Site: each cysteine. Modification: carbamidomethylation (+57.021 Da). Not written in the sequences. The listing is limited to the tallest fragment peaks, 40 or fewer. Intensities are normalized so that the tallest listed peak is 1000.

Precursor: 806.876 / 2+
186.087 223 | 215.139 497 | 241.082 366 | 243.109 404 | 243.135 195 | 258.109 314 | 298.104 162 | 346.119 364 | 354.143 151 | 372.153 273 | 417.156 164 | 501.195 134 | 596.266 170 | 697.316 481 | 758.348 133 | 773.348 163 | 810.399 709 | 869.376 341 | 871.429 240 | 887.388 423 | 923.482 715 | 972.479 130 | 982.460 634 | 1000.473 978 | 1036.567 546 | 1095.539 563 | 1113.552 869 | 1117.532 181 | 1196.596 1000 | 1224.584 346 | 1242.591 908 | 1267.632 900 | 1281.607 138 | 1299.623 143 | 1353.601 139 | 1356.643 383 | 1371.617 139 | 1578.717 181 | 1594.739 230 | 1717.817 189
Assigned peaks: {"346.12": "b3", "417.16": "b4", "596.27": "y4", "697.32": "y5", "810.40": "y6", "923.48": "y7", "1036.57": "y8", "1196.60": "y9", "1267.63": "y10"}
First choice: CGQACLLLTEYER, almost certain, 99%
Modified residues: only the fixed ones
Molecular formula: C67H109N19O23S2
Explained intensity: 33%
Bonds covered: 7 of 12
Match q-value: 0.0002
From protein: Inactive peptidyl-prolyl cis-trans isomerase FKBP6 (Fkbp6, Q91XW8)
Position in protein: 259-271
Organism: Mus musculus
Measured neutral mass: 1611.737 Da
Residues whose order the peaks leave open: C1-Q3, E10-R13

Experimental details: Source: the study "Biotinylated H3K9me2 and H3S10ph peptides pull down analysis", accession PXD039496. Taxon: Mus musculus. Experimental condition: strain: EGFP-SSC cell line; material: spermatogonial stem cell lysate; treatment: H3K9me2 peptide bait; time: 48 h differentiation co-culture; extract: biotin-streptavidin peptide pull-down, on-bead digest. The proteins were cleaved with trypsin. Instrument = Orbitrap Fusion Lumos. Fragment m/z values are singly charged equivalents where a charge could be assigned, and as recorded otherwise.